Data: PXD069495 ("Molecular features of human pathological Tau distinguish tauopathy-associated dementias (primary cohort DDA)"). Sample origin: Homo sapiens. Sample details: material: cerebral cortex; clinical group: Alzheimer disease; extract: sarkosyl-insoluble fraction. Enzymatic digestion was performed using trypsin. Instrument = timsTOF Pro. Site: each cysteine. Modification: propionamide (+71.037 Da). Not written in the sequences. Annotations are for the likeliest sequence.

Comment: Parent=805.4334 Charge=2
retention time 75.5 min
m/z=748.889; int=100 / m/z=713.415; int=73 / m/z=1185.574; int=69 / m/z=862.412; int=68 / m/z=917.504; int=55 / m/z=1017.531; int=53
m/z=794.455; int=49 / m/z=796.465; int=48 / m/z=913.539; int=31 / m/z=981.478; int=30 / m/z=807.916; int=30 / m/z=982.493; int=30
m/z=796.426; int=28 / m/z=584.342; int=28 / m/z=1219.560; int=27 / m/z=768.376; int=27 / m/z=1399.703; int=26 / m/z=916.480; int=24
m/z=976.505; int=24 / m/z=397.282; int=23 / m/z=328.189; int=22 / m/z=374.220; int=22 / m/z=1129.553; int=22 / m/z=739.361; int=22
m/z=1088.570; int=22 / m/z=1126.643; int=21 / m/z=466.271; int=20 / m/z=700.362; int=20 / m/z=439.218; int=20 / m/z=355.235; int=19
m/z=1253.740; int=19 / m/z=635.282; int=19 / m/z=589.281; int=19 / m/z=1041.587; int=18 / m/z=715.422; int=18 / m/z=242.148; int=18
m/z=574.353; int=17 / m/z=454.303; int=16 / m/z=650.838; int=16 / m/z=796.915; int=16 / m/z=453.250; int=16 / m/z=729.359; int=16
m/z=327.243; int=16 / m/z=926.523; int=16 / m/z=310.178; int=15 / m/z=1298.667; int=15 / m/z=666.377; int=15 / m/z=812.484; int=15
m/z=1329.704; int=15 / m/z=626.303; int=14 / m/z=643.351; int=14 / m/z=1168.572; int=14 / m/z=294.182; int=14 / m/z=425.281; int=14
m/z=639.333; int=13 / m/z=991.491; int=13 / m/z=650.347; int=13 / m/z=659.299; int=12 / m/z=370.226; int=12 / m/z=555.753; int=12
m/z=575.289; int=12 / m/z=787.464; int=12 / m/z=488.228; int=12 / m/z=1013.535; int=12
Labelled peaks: {"y2 +YK": 310.18, "y3 +E": 439.22, "y5 +TV": 639.33, "y6 +E": 768.38, "y8 +NV": 981.48, "y10 +GF": 1185.57, "y11 +I": 1298.67, "y12 +T": 1399.70, "y12++": 700.36, "y13++ +P": 748.89, "b4": 425.28, "y10-NH3": 1168.57, "b3-H2O": 294.18, "a4": 397.28, "precursor-H2O++": 796.43, "precursor-NH3++": 796.92}
Best hit: IPTIGFNVETVEYK
ID confidence: high
Modified residues: none
Molecular formula: C75H116N16O23
Calculated mass: 1608.8399 Da
Precursor error: +7.6 ppm
Share of listed intensity explained: 28%
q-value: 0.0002
Neutral mass: 1608.852 Da
Cleavage: one end was not made by the enzyme